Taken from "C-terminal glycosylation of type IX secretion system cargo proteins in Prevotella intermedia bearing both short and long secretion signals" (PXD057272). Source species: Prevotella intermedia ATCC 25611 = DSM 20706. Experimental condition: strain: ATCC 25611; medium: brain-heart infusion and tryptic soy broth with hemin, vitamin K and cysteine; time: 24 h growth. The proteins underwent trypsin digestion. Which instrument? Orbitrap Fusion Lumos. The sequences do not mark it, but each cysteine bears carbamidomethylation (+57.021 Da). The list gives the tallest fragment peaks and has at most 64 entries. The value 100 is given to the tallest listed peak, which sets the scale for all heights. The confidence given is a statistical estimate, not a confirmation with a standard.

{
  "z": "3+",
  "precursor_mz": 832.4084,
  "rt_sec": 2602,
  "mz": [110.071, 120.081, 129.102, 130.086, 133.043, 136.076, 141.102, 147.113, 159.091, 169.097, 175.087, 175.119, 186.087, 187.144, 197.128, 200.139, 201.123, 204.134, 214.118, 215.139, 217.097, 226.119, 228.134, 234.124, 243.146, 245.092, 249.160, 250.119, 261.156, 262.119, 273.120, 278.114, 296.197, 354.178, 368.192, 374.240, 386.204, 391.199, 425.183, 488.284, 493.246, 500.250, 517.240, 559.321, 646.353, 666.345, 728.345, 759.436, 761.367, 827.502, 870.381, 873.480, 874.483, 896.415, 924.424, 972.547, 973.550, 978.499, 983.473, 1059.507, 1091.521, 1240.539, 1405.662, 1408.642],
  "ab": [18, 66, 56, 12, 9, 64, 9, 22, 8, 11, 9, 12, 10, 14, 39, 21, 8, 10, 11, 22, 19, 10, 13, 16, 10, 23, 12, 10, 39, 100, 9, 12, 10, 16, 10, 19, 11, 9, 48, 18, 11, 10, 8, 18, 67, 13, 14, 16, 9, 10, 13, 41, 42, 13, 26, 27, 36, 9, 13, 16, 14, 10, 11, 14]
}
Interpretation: ITVPAGQYIM[Oxidation]YGKFEDGEYGIK
How sure: weak
Competing matches: none
Marked peaks:
- 120.08: imm F
- 129.10: y1-H2O
- 130.09: y1-NH3
- 136.08: imm Y
- 147.11: y1
- 187.14: a2
- 197.13: b2-H2O
- 215.14: b2
- 226.12: PAG internal
- 296.20: b3-H2O
- 354.18: PAGQ internal
- 517.24: PAGQY internal
- 666.35: y6
- 1405.66: y12
Likely co-fragmented peptide: FNYIYNKYEGNIVNISANIGGK [z=3] - y2 204.13, y3 261.16, b2 262.12, y4 374.24, b3 425.18, y5 488.28, y6 559.32, y7 646.35, y8 759.44, y9 873.48, y10 972.55